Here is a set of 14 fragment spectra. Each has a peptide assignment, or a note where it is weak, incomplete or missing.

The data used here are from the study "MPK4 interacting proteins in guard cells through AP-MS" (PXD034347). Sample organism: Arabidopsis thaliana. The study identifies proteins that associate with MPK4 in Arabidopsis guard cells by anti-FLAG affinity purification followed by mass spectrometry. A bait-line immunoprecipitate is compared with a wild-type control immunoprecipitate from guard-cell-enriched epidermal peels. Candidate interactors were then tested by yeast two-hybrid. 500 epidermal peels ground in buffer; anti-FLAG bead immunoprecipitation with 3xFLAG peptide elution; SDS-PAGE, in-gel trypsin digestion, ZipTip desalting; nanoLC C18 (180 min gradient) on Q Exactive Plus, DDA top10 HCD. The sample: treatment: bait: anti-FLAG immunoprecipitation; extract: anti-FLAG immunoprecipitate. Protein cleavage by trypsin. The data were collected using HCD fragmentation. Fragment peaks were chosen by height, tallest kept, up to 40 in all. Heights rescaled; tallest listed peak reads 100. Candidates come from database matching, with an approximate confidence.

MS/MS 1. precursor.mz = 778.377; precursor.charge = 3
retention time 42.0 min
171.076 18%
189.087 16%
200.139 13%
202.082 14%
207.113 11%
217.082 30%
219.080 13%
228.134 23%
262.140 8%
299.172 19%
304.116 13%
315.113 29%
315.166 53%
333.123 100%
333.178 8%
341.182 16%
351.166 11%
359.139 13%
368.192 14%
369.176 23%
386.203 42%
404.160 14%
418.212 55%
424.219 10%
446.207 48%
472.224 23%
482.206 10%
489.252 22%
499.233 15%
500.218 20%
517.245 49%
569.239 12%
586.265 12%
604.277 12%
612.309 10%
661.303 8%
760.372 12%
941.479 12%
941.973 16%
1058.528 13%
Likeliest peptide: none found

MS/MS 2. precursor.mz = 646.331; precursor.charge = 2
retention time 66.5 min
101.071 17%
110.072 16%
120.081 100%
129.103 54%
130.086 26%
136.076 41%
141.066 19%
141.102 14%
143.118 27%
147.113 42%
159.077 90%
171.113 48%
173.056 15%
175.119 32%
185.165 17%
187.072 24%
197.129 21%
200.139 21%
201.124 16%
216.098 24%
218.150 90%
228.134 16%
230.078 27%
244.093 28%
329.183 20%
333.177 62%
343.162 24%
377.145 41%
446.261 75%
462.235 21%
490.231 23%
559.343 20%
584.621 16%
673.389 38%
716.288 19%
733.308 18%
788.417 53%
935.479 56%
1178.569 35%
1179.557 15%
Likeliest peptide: IGN[+0.9840]AFDNIIDAK [very strong, 98%]
Chemical formula: C57H90N14O20
Interpreted peaks: 120.08 [immonium F], 129.10 [y1-H2O], 130.09 [y1-NH3], 143.12 [a2], 147.11 [y1], 159.08 [internal-N[+0.9840]A-CO], 171.11 [b2], 173.06 [internal-GN[+0.9840]], 187.07 [internal-N[+0.9840]A], 200.14 [y2-H2O], 201.12 [y2-NH3], 218.15 [y2], 228.13 [internal-NI], 230.08 [internal-DN], 244.09 [internal-GN[+0.9840]A], 333.18 [y3], 343.16 [internal-DNI], 377.15 [internal-FDN], 446.26 [y4], 490.23 [internal-FDNI], 559.34 [y5], 673.39 [y6], 716.29 [b7-NH3], 788.42 [y7], 935.48 [y8], 1178.57 [y11]

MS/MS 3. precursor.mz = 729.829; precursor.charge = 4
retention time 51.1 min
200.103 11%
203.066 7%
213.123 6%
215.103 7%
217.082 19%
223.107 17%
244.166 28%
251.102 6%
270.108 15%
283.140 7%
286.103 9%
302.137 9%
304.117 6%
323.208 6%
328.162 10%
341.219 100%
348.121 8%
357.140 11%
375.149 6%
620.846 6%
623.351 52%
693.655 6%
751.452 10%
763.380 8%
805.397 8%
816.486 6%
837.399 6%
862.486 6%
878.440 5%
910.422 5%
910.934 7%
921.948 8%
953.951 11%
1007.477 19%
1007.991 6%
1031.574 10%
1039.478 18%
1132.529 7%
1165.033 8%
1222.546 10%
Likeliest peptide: ASESVDSYGNSFM[+15.9949]HW[+31.9898]YQQKPGQPPK [very weak, 35%]
Interpreted peaks: 203.07 [internal-DS], 215.10 [internal-VD], 217.08 [internal-SE], 223.11 [internal-SY-CO], 244.17 [y2], 251.10 [internal-SY], 270.11 [b3-H2O], 283.14 [internal-PGQ], 302.14 [internal-SVD], 323.21 [y3-H2O], 341.22 [y3], 357.14 [b4-H2O], 375.15 [b4], 623.35 [y6], 751.45 [y7], 763.38 [y12^2], 862.49 [y8-NH3], 910.42 [y14^2], 921.95 [y15-CH4SO^2], 953.95 [y15^2], 1007.48 [y17-CH4SO^2], 1039.48 [y17^2]

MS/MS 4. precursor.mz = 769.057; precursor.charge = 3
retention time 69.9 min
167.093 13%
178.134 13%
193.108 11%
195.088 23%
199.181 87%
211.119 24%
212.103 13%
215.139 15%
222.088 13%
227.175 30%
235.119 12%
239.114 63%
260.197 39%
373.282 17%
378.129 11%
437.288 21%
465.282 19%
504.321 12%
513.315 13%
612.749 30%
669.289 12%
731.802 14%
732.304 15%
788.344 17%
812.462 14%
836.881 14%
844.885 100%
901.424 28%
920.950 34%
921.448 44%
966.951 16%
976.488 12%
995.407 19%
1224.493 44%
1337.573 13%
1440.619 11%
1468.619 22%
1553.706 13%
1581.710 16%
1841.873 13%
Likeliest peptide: IITHPNFNGNTLDNDIMLIK with a sodium ion in place of a proton (+21.982 Da); the site is not settled [weak, 40%]
Interpreted peaks: 199.18 [a2], 211.12 [internal-TH-CO], 212.10 [internal-PN], 215.14 [internal-IT], 227.18 [b2], 235.12 [internal-HP], 239.11 [internal-TH], 260.20 [y2], 373.28 [y3], 437.29 [a4], 465.28 [b4], 504.32 [y4], 844.89 [b15^2], 901.42 [b16^2], 920.95 [y16^2], 921.45 [y16^2 13C], 966.95 [b17^2]

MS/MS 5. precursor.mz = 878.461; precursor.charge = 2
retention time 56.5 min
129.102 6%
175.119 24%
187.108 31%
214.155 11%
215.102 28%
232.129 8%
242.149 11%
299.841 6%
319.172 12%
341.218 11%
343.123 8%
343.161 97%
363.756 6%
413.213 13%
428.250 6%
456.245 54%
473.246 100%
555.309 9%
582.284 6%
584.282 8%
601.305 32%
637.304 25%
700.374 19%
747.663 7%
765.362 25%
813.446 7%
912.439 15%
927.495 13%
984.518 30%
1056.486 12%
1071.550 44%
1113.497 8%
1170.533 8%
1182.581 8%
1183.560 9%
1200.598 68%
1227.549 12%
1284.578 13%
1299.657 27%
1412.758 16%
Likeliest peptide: QVDLVGDLWVAPNNSK via the M+1 peak [weak, 50%]
Interpreted peaks: 129.10 [y1-H2O], 343.16 [b3], 428.25 [a4], 456.25 [b4], 555.31 [b5], 1182.58 [y11-H2O], 1183.56 [y11-NH3], 1200.60 [y11], 1299.66 [y12], 1412.76 [y13]

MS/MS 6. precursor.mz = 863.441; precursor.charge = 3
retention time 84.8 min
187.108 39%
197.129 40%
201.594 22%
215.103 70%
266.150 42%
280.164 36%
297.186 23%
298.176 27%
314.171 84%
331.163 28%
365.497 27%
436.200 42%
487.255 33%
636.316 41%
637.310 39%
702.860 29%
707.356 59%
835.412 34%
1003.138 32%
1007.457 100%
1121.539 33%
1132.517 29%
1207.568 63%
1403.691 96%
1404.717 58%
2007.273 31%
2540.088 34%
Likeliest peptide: DVVMTQTPLSLPVSLGDQASISC[+57.0215]R[+14.0157] [weak, 40%]
Interpreted peaks: 187.11 [a2], 197.13 [internal-PV], 215.10 [b2], 280.16 [internal-PLS-H2O], 298.18 [internal-PLS], 314.17 [b3], 331.16 [internal-TQT], 436.20 [y3], 636.32 [y5], 707.36 [y6], 835.41 [y7], 1007.46 [y9], 1207.57 [y11], 1403.69 [y13]

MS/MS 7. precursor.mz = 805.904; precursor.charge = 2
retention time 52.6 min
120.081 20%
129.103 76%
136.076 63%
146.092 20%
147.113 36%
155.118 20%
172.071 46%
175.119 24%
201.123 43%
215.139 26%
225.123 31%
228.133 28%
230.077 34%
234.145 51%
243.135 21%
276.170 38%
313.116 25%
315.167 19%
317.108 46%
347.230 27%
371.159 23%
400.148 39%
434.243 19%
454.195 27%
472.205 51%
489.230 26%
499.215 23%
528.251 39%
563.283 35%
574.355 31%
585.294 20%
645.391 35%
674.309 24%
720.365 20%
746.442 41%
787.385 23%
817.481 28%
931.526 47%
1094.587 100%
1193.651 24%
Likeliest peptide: SN[+0.9840]NTVYNATAGGIISK [moderate, 70%]; else SNN[+0.9840]TVYNATAGGIISK [very weak, 30%]
Interpreted peaks (best match): 129.10 [y1-H2O], 136.08 [immonium Y], 147.11 [y1], 201.12 [internal-TV], 228.13 [internal-GGI], 230.08 [internal-N[+0.9840]N], 234.15 [y2], 315.17 [internal-NTV], 317.11 [b3], 347.23 [y3], 400.15 [b4-H2O], 499.22 [b5-H2O], 574.36 [y6], 645.39 [y7], 746.44 [y8], 817.48 [y9], 931.53 [y10], 1094.59 [y11], 1193.65 [y12]

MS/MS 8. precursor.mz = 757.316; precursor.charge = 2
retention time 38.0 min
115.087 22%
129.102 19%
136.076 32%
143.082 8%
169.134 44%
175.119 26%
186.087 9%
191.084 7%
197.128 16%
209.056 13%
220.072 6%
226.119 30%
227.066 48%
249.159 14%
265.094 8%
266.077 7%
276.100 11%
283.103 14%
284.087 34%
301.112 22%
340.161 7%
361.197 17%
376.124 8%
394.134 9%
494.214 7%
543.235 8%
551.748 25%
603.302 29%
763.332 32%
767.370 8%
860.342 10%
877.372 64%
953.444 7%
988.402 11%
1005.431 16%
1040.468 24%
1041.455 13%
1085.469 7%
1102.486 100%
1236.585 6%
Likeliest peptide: EN[-17.0265]GQPQNC[+57.0215]GGQWR [moderate, 75%]
Interpreted peaks: 175.12 [y1], 186.09 [internal-GQ], 209.06 [b2-H2O], 226.12 [internal-QP], 227.07 [b2], 266.08 [b3-H2O], 283.10 [internal-N[-17.0265]GQ], 284.09 [b3], 340.16 [internal-PQN], 361.20 [y2], 394.13 [b4-H2O], 543.24 [y9-NH3^2], 551.75 [y9^2], 603.30 [y5], 763.33 [y6], 860.34 [y7-NH3], 877.37 [y7], 988.40 [y8-NH3], 1005.43 [y8], 1085.47 [y9-NH3], 1102.49 [y9]

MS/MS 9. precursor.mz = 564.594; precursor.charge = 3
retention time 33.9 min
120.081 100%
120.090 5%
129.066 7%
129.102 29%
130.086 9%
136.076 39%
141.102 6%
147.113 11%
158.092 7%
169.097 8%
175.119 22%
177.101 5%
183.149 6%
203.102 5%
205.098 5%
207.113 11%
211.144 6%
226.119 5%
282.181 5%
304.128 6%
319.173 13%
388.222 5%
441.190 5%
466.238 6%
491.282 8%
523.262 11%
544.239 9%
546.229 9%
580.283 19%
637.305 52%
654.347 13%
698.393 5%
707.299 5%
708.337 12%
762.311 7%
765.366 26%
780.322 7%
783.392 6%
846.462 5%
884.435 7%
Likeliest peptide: NKAN[+0.9840]DYTTEYSASVK [weak, 60%]; else N[+0.9840]KANDYTTEYSASVK [very weak, 25%]
Interpreted peaks (best match): 129.10 [y1-H2O], 130.09 [y1-NH3], 136.08 [immonium Y], 147.11 [y1], 226.12 [b2-NH3], 491.28 [y5], 544.24 [b5], 654.35 [y6], 707.30 [b6], 783.39 [y7], 884.44 [y8]

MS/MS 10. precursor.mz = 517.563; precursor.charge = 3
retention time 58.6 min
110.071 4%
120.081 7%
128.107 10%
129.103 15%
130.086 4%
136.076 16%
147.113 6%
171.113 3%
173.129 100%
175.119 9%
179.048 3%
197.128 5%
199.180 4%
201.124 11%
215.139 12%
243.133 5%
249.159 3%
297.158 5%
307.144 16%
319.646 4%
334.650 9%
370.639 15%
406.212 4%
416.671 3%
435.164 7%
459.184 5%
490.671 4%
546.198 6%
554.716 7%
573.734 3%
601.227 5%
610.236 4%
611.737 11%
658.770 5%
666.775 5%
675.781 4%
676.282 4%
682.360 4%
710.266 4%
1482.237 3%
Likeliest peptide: SILEGSDEYLVC[+57.0215]K with a calcium ion in place of two protons (+37.947 Da) (unlocalised) [strong, 90%]
Interpreted peaks: 129.10 [y1-H2O], 130.09 [y1-NH3], 136.08 [immonium Y], 147.11 [y1], 173.13 [a2], 201.12 [b2], 215.14 [internal-LE-CO], 243.13 [internal-LE], 307.14 [y2], 406.21 [y3], 554.72 [y9^2], 610.24 [y10-H2O^2], 666.78 [y11-H2O^2], 675.78 [y11^2], 676.28 [y11^2 13C], 682.36 [y5]

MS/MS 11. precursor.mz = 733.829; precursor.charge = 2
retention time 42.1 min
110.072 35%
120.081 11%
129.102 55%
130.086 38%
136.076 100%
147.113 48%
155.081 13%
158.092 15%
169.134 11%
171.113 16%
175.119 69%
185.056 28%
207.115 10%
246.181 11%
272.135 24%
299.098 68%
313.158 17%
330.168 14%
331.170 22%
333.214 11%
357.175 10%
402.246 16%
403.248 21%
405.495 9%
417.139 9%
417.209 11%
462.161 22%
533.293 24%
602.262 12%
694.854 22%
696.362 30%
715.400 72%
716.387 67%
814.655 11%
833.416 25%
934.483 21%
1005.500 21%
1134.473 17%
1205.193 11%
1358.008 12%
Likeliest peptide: SN[-17.0265]NYATHYAESVK [weak, 60%]; else SNN[-17.0265]YATHYAESVK [very weak, 15%]
Interpreted peaks (best match): 110.07 [immonium H], 129.10 [y1-H2O], 130.09 [y1-NH3], 136.08 [immonium Y], 147.11 [y1], 185.06 [b2], 246.18 [y2], 299.10 [b3], 333.21 [y3], 417.21 [y7^2], 462.16 [b4], 533.29 [y5], 696.36 [y6], 833.42 [y7], 1005.50 [y9]

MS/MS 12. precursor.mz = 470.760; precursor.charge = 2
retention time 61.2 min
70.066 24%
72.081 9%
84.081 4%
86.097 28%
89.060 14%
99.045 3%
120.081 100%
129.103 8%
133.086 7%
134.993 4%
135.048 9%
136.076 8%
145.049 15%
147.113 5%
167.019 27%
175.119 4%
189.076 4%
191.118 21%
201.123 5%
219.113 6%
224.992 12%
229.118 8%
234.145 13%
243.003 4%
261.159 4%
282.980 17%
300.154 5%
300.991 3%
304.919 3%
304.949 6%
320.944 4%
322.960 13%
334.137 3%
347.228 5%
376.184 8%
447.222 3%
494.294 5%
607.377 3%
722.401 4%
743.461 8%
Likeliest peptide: FADIFLSK [strong, 95%]
Chemical formula: C46H69N9O12; Termini: one end was not made by the enzyme
Interpreted peaks: 84.08 [immonium K-NH3], 86.10 [immonium L/I], 120.08 [immonium F], 129.10 [y1-H2O], 147.11 [y1], 191.12 [a2], 201.12 [internal-LS], 219.11 [b2], 229.12 [internal-DI], 234.15 [y2], 261.16 [internal-IF], 300.15 [internal-ADI], 334.14 [b3], 347.23 [y3], 376.18 [internal-DIF], 447.22 [b4], 494.29 [y4], 607.38 [y5], 722.40 [y6]

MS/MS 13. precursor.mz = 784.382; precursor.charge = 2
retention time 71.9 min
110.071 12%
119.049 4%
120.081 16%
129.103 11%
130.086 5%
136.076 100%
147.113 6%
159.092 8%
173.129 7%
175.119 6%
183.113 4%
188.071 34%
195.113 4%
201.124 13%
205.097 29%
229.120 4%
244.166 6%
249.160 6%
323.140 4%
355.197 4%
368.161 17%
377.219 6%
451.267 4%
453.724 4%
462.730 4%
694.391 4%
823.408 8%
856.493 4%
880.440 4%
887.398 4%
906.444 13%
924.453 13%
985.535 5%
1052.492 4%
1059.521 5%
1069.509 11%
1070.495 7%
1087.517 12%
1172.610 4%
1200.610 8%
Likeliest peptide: SLLHSNGNTYLYW [very strong, 99%]
Chemical formula: C73H102N18O21; Termini: one end was not made by the enzyme
Interpreted peaks: 110.07 [immonium H], 136.08 [immonium Y], 159.09 [immonium W], 173.13 [a2], 183.11 [b2-H2O], 201.12 [b2], 205.10 [y1], 368.16 [y2], 451.27 [b4], 453.72 [b9-H2O^2], 462.73 [b9^2], 823.41 [b8], 906.44 [b9-H2O], 924.45 [b9], 1059.52 [a10], 1069.51 [b10-H2O], 1070.50 [b10-NH3], 1087.52 [b10], 1172.61 [a11], 1200.61 [b11]

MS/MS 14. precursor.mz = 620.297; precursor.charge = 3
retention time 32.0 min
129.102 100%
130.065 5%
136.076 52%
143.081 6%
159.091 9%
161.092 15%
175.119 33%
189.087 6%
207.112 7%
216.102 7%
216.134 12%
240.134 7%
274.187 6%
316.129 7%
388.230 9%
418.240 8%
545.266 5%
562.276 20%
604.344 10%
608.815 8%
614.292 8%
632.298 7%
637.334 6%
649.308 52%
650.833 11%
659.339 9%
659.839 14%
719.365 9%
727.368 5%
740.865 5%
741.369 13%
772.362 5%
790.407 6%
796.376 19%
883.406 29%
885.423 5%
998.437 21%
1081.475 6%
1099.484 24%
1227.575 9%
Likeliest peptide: TSKWEKTDSFSC[+71.0371]NVR [strong, 90%]
Chemical formula: C79H123N23O27S
Interpreted peaks: 161.09 [a2], 175.12 [y1], 189.09 [b2], 216.13 [internal-SK], 274.19 [y2], 316.13 [internal-WE], 388.23 [y3], 562.28 [y4], 614.29 [y10^2], 632.30 [b5], 649.31 [y5], 796.38 [y6], 883.41 [y7], 998.44 [y8], 1081.48 [y9-H2O], 1099.48 [y9], 1227.58 [y10]